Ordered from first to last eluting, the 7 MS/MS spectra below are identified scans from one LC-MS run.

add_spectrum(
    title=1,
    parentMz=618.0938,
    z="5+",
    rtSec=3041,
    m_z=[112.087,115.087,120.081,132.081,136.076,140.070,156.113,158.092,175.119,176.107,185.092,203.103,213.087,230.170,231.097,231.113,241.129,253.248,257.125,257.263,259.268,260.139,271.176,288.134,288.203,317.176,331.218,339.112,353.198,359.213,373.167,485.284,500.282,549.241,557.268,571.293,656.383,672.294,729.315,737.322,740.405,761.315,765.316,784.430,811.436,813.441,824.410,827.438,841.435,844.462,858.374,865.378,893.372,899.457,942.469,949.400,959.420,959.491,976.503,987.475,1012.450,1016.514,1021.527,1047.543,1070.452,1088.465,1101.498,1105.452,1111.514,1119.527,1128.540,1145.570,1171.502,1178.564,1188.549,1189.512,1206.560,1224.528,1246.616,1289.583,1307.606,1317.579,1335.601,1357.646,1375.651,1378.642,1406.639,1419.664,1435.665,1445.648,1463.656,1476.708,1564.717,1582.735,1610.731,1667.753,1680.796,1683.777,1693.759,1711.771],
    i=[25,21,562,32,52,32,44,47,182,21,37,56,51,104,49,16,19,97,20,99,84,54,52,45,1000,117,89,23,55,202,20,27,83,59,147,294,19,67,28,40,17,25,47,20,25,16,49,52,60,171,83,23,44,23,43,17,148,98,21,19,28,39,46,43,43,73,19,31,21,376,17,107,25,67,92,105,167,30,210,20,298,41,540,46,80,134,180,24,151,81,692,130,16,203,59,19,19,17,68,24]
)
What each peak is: 175.119 = y1, 288.203 = y2, 500.282 = y4, 656.383 = y5, 844.462 = y7, 959.491 = y8, 1145.570 = y9, 1246.616 = y10, 1375.651 = y11, 1476.708 = y12, 1680.796 = y14, 359.213 = b1, 571.293 = b3, 841.435 = b5, 1119.527 = b7, 1206.560 = b8, 1335.601 = b9, 1406.639 = b10, 1463.656 = b11, 1610.731 = b12, 1711.771 = b13, 158.092 = y1-NH3, 271.176 = y2-NH3, 740.405 = y6-NH3, 827.438 = y7-NH3, 942.469 = y8-NH3, 1128.540 = y9-NH3, 1357.646 = y11-H2O, 824.410 = b5-NH3, 987.475 = b6-NH3, 1188.549 = b8-H2O, 1317.579 = b9-H2O, 1445.648 = b11-H2O, 1693.759 = b13-H2O, 331.218 = a1, 813.441 = a5, 1178.564 = a8, 1307.606 = a9, 1378.642 = a10, 1435.665 = a11, 1582.735 = a12, 1683.777 = a13, 185.092 = PD-CO internal, 203.103 = TE-CO internal, 213.087 = PD internal, 231.097 = TE internal, 260.139 = TW-CO internal, 288.134 = TW internal, 549.241 = DNRY internal, 112.087 = R-NH3 immonium, 120.081 = F immonium, 136.076 = Y immonium, 230.170 = tag ion
Proposed sequence: (tmt)-EPDNRYDSEAGFTETWDSTRPDLR [very strong]
Mass error: +3.6 ppm
Observed mass: 3085.433 Da

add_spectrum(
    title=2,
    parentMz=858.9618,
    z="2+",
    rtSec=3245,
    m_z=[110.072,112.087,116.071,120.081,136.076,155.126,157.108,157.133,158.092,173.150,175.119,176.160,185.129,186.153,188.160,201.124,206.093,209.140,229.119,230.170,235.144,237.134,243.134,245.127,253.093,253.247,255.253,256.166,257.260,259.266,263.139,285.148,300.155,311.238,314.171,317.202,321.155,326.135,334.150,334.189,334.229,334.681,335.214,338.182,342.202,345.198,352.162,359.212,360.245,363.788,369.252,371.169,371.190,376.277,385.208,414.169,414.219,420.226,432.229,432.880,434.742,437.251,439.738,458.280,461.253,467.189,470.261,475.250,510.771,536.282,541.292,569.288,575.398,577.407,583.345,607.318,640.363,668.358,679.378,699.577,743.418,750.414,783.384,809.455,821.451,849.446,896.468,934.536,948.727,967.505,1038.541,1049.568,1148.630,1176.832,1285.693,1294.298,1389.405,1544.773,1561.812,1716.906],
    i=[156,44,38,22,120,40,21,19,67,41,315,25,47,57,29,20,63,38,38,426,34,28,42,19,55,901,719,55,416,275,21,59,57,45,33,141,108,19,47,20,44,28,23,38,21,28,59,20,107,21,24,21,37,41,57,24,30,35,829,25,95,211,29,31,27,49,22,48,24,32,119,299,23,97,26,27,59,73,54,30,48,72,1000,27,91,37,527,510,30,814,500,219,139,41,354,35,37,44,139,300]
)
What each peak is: 175.119 = y1, 338.182 = y2, 437.251 = y3, 679.378 = y5, 750.414 = y6, 821.451 = y7, 934.536 = y8, 1049.568 = y9, 1148.630 = y10, 1285.693 = y11, 317.202 = b1, 432.229 = b2, 569.288 = b3, 668.358 = b4, 783.384 = b5, 896.468 = b6, 967.505 = b7, 1038.541 = b8, 157.108 = y1-H2O, 158.092 = y1-NH3, 321.155 = y2-NH3, 420.226 = y3-NH3, 414.219 = b2-H2O, 475.250 = b7-H2O²⁺, 510.771 = b8-H2O²⁺, 541.292 = a3, 640.363 = a4, 1716.906 = precursor, 157.133 = LA-CO internal, 185.129 = LA internal, 201.124 = DL-CO internal, 209.140 = HV-CO internal, 229.119 = DL internal, 235.144 = VY-CO internal, 237.134 = HV internal, 243.134 = LE internal, 253.093 = DH internal, 256.166 = LAA internal, 263.139 = VY internal, 300.155 = DLA internal, 314.171 = ALE internal, 342.202 = LEV internal, 352.162 = DHV internal, 369.252 = LAAL internal, 371.190 = DLAA internal, 385.208 = AALE internal, 467.189 = DHVD internal, 110.072 = H immonium, 112.087 = R-NH3 immonium, 136.076 = Y immonium, 230.170 = tag ion
Proposed sequence: (tmt)-SDHVDLAALEVYR [very strong]
Mass error: +2.6 ppm
Observed mass: 1715.909 Da

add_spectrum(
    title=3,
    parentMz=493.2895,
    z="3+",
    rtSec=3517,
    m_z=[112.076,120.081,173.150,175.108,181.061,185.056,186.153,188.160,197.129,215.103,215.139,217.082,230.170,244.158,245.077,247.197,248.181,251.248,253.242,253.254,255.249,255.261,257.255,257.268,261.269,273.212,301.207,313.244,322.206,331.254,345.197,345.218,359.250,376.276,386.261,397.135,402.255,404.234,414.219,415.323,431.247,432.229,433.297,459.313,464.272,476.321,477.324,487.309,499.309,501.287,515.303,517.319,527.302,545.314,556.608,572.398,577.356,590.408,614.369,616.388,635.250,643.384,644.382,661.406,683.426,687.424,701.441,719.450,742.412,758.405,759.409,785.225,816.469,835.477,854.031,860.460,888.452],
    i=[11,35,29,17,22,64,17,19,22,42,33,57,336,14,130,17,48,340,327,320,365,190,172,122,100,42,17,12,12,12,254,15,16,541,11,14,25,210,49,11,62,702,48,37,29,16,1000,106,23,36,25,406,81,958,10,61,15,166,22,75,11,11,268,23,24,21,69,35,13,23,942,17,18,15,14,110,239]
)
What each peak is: 376.276 = y1, 477.324 = y2, 590.408 = y3, 719.450 = y4, 345.197 = b1, 432.229 = b2, 545.314 = b3, 644.382 = b4, 759.409 = b5, 888.452 = b6, 359.250 = y1-NH3, 459.313 = y2-H2O, 572.398 = y3-H2O, 701.441 = y4-H2O, 816.469 = y5-H2O, 515.303 = y7-NH3²⁺, 414.219 = b2-H2O, 527.302 = b3-H2O, 404.234 = a2, 517.319 = a3, 616.388 = a4, 860.460 = a6, 197.129 = LT-H2O internal, 215.103 = VD internal, 215.139 = LT internal, 217.082 = DE-CO internal, 245.077 = DE internal, 230.170 = tag ion
Proposed sequence: (tmt)-DSLVDELTK(tmt) [very strong]
Mass error: +1.7 ppm
Observed mass: 1476.847 Da

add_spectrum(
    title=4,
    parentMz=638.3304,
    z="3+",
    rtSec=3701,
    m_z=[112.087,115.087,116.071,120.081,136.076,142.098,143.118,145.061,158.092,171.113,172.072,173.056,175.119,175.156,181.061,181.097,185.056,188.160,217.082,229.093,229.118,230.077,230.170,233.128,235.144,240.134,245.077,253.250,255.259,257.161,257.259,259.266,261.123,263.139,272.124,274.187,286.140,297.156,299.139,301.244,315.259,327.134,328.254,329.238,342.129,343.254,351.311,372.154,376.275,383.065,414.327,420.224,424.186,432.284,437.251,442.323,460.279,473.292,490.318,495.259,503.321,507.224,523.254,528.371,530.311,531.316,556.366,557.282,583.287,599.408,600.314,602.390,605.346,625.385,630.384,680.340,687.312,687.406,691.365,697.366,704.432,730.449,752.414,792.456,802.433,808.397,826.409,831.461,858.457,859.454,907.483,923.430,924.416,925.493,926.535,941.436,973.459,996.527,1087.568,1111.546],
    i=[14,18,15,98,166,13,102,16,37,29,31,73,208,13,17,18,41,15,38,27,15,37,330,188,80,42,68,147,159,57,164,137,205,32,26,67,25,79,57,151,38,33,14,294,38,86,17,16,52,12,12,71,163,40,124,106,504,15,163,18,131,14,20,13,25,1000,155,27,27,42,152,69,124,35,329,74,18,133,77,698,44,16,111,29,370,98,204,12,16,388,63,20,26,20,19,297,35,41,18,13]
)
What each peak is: 175.119 = y1, 274.187 = y2, 437.251 = y3, 600.314 = y4, 697.366 = y5, 826.409 = y6, 941.436 = y7, 1111.546 = y9, 329.238 = b1, 460.279 = b2, 531.316 = b3, 630.384 = b4, 687.406 = b5, 802.433 = b6, 859.454 = b7, 1087.568 = b9, 158.092 = y1-NH3, 257.161 = y2-NH3, 420.224 = y3-NH3, 583.287 = y4-NH3, 680.340 = y5-NH3, 808.397 = y6-H2O, 923.430 = y7-H2O, 924.416 = y7-NH3, 301.244 = a1, 432.284 = a2, 503.321 = a3, 602.390 = a4, 831.461 = a7, 143.118 = AV-CO internal, 145.061 = GD-CO internal, 171.113 = AV internal, 173.056 = GD internal, 217.082 = DE-CO internal, 229.118 = ID internal, 230.077 = GDG internal, 233.128 = PY-CO internal, 235.144 = YV-CO internal, 245.077 = DE internal, 261.123 = PY internal, 263.139 = YV internal, 272.124 = VGD internal, 286.140 = DGI internal, 299.139 = YY-CO internal, 327.134 = YY internal, 342.129 = DEP internal, 424.186 = PYY internal, 523.254 = PYYV internal, 112.087 = R-NH3 immonium, 136.076 = Y immonium, 230.170 = tag ion
Proposed sequence: (tmt)-VMAVGDGIDEPYYVR [very strong]
Mass error: +4.7 ppm
Observed mass: 1911.969 Da

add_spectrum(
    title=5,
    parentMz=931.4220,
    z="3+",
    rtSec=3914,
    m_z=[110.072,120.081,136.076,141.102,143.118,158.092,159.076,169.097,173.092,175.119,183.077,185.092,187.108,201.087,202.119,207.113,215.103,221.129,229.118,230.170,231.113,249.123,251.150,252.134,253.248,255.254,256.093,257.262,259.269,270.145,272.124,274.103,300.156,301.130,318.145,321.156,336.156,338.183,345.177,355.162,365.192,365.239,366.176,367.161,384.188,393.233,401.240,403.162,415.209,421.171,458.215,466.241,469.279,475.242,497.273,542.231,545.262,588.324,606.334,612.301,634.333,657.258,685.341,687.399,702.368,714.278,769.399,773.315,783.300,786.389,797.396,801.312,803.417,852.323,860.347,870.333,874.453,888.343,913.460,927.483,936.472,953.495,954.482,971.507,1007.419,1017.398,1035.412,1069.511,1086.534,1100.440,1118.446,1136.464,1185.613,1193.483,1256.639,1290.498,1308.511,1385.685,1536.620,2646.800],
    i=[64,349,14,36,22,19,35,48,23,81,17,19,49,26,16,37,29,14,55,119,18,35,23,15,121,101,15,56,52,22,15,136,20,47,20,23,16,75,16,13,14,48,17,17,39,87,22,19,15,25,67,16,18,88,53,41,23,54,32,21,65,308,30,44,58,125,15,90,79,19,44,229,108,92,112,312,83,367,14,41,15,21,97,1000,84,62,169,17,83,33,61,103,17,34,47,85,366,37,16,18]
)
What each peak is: 175.119 = y1, 338.183 = y2, 475.242 = y3, 588.324 = y4, 702.368 = y5, 803.417 = y6, 874.453 = y7, 971.507 = y8, 1086.534 = y9, 1185.613 = y10, 1256.639 = y11, 1385.685 = y12, 393.233 = b1, 542.231 = b2, 657.258 = b3, 714.278 = b4, 801.312 = b5, 888.343 = b6, 1035.412 = b7, 1136.464 = b8, 1193.483 = b9, 1308.511 = b10, 1536.620 = b12, 158.092 = y1-NH3, 321.156 = y2-NH3, 458.215 = y3-NH3, 685.341 = y5-NH3, 786.389 = y6-NH3, 953.495 = y8-H2O, 954.482 = y8-NH3, 1069.511 = y9-NH3, 783.300 = b5-H2O, 870.333 = b6-H2O, 1017.398 = b7-H2O, 1118.446 = b8-H2O, 1290.498 = b10-H2O, 365.239 = a1, 773.315 = a5, 860.347 = a6, 1007.419 = a7, 141.102 = PA-CO internal, 159.076 = TG internal, 169.097 = PA internal, 173.092 = AT internal, 183.077 = EA-H2O internal, 187.108 = DV-CO internal, 201.087 = EA internal, 215.103 = DV internal, 221.129 = FT-CO internal, 229.118 = VE internal, 231.113 = FT-H2O internal, 249.123 = FT internal, 251.150 = LH internal, 252.134 = PAT-H2O internal, 256.093 = TGD-H2O internal, 270.145 = PAT internal, 272.124 = GDV internal, 274.103 = TGD internal, 300.156 = VEA internal, 301.130 = HY internal, 318.145 = SFT-H2O internal, 336.156 = SFT internal, 365.192 = NLH internal, 384.188 = PATN internal, 421.171 = FTGD internal, 466.241 = TNLH internal, 497.273 = PATNL internal, 634.333 = PATNLH internal, 110.072 = H immonium, 120.081 = F immonium, 136.076 = Y immonium, 230.170 = tag ion
Proposed sequence: [+229.1629]-YC[+45.9877]DGSSFTGDVEAVDPATNLHYR [strong]
Observed mass: 2791.244 Da

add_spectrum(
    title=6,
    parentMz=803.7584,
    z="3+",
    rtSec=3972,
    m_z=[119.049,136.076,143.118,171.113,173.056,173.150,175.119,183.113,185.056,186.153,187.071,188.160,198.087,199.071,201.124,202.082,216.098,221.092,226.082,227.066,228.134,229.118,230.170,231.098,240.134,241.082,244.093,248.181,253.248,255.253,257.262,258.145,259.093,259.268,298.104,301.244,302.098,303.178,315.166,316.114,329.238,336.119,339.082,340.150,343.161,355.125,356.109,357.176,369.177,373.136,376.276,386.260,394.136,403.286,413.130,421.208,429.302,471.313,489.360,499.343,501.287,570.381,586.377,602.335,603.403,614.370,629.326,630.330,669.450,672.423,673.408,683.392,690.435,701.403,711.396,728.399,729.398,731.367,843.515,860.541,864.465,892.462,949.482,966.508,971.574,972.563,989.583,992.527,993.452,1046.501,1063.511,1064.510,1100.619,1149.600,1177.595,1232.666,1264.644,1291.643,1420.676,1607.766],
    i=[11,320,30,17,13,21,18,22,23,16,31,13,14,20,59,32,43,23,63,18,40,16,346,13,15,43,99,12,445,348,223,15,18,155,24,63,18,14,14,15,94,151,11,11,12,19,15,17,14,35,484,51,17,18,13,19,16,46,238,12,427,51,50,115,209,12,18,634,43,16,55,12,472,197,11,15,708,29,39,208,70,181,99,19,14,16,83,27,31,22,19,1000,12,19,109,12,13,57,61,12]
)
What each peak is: 376.276 = y1, 489.360 = y2, 603.403 = y3, 690.435 = y4, 860.541 = y6, 989.583 = y7, 1232.666 = y9, 329.238 = b1, 386.260 = b2, 501.287 = b3, 630.330 = b4, 729.398 = b5, 892.462 = b6, 949.482 = b7, 1064.510 = b8, 1177.595 = b9, 1291.643 = b10, 1420.676 = b11, 586.377 = y3-NH3, 672.423 = y4-H2O, 673.408 = y4-NH3, 843.515 = y6-NH3, 971.574 = y7-H2O, 972.563 = y7-NH3, 1100.619 = y8-H2O, 1046.501 = b8-H2O, 301.244 = a1, 602.335 = a4, 701.403 = a5, 864.465 = a6, 1149.600 = a9, 143.118 = GL-CO internal, 171.113 = GL internal, 173.056 = GD internal, 183.113 = LS-H2O internal, 187.071 = EG internal, 201.124 = LS internal, 202.082 = SN internal, 216.098 = NE-CO internal, 221.092 = YG internal, 226.082 = NE-H2O internal, 228.134 = IN internal, 229.118 = EV internal, 231.098 = EE-CO internal, 240.134 = GLS-H2O internal, 241.082 = EE-H2O internal, 244.093 = NE internal, 258.145 = GLS internal, 259.093 = EE internal, 298.104 = EEG-H2O internal, 302.098 = GDE internal, 315.166 = LSN internal, 316.114 = EEG internal, 336.119 = YGD internal, 343.161 = DIN internal, 355.125 = NEE-H2O internal, 357.176 = INE internal, 373.136 = NEE internal, 136.076 = Y immonium, 230.170 = tag ion
Proposed sequence: (tmt)-VGDEVYGDINEEGLSNLK(tmt) [very strong]
Mass error: +2.4 ppm
Observed mass: 2408.253 Da

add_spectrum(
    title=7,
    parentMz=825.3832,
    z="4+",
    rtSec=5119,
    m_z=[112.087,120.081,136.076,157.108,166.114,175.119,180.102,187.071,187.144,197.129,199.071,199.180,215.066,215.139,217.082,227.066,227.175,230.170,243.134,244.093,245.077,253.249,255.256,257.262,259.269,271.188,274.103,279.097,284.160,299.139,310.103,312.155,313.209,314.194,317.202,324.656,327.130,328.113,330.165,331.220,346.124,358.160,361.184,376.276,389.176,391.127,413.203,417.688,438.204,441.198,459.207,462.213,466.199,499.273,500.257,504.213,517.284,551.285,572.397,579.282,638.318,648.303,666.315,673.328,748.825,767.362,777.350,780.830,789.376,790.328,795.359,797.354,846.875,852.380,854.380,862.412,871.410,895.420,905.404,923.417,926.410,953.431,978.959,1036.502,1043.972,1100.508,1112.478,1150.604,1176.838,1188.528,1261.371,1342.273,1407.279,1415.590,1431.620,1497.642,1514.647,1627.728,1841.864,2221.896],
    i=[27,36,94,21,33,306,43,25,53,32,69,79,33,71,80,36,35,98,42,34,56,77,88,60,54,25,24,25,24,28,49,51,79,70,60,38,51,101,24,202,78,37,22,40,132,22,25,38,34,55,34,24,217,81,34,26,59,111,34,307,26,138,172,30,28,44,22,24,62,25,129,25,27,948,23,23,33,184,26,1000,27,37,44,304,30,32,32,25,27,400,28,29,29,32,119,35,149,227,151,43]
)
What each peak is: 175.119 = y1, 331.220 = y2, 166.114 = y2²⁺, 517.284 = y4, 1188.528 = y9, 1431.620 = y12, 953.431 = y16²⁺, 317.202 = b1, 466.199 = b2, 579.282 = b3, 666.315 = b4, 795.359 = b5, 852.380 = b6, 923.417 = b7, 1036.502 = b8, 157.108 = y1-H2O, 313.209 = y2-H2O, 314.194 = y2-NH3, 499.273 = y4-H2O, 500.257 = y4-NH3, 1514.647 = y13-CH4SO, 780.830 = y13-H2O²⁺, 1627.728 = y14-CH4SO, 1841.864 = y16-CH4SO, 648.303 = b4-H2O, 777.350 = b5-H2O, 905.404 = b7-H2O, 438.204 = a2, 551.285 = a3, 638.318 = a4, 767.362 = a5, 895.420 = a7, 187.071 = EG internal, 187.144 = TL-CO internal, 197.129 = TL-H2O internal, 199.071 = SE-H2O internal, 199.180 = II-CO internal, 215.139 = TL internal, 217.082 = SE internal, 227.066 = ED-H2O internal, 227.175 = II internal, 243.134 = IE internal, 244.093 = GAD internal, 245.077 = ED internal, 274.103 = SEG internal, 279.097 = DY internal, 312.155 = ISE-H2O internal, 328.113 = EDT-H2O internal, 330.165 = ISE internal, 346.124 = EDT internal, 358.160 = IED internal, 391.127 = M[+15.9949]GAD internal, 459.207 = IEDT internal, 112.087 = R-NH3 immonium, 136.076 = Y immonium, 230.170 = tag ion
Proposed sequence: [+229.1629]-SC[+45.9877]ISEGAIIEDTLLM[+15.9949]GADYYETDADRR [strong]
Observed mass: 3297.504 Da

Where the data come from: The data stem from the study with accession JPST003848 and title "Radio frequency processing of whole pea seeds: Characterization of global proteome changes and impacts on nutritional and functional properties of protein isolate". In terms of species, the sample is from Lathyrus oleraceus subsp. oleraceus. Sample details: material: seed protein isolate. The digesting enzyme was trypsin. MS instrument: Q Exactive.